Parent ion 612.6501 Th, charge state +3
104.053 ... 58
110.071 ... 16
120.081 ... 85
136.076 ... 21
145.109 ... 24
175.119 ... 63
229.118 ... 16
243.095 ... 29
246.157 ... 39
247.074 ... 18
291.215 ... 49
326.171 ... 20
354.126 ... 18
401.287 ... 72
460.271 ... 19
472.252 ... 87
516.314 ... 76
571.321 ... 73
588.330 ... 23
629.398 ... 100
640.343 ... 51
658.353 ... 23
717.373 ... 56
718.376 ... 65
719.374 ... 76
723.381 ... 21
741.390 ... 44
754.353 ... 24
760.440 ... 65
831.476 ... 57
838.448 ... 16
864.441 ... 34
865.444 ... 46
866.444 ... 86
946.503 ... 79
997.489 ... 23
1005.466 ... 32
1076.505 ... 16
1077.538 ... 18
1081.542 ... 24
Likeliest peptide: (+144.10)-TPEVSTMDAMLDLIR
Certainty: confident
PTMs: an iTRAQ 4-plex tag on the N-terminus | Monoisotopic mass: 1834.9291 Da | Precursor error: -0.3 ppm | Protein: Excitatory amino acid transporter 3 (Slc1a1, P51906) | Protein positions: 133-147 | Species: Mus musculus | Measured neutral mass: 1834.928 Da | Residues the ladder does not order: P2-E3
Fragment assignments:
104.053 ... 58 = imm. M
110.071 ... 16 = ?
120.081 ... 85 = ?
136.076 ... 21 = ?
145.109 ... 24 = intact tag
175.119 ... 63 = y1
229.118 ... 16 = int. EV
243.095 ... 29 = ?
246.157 ... 39 = b1
247.074 ... 18 = int. MD
291.215 ... 49 = ?
326.171 ... 20 = int. PEV
354.126 ... 18 = ?
401.287 ... 72 = y3
460.271 ... 19 = ?
472.252 ... 87 = b3
516.314 ... 76 = y4
571.321 ... 73 = b4
588.330 ... 23 = ?
629.398 ... 100 = y5
640.343 ... 51 = b5-H2O
658.353 ... 23 = b5
717.373 ... 56 = ?
718.376 ... 65 = ?
719.374 ... 76 = ?
723.381 ... 21 = ?
741.390 ... 44 = b6-H2O
754.353 ... 24 = ?
760.440 ... 65 = y6
831.476 ... 57 = y7
838.448 ... 16 = ?
864.441 ... 34 = ?
865.444 ... 46 = ?
866.444 ... 86 = ?
946.503 ... 79 = y8
997.489 ... 23 = ?
1005.466 ... 32 = b8
1076.505 ... 16 = b9
1077.538 ... 18 = y9
1081.542 ... 24 = ?

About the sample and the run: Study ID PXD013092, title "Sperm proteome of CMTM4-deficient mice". Species: Mus musculus. The digesting enzyme was trypsin. These spectra were measured on Q Exactive.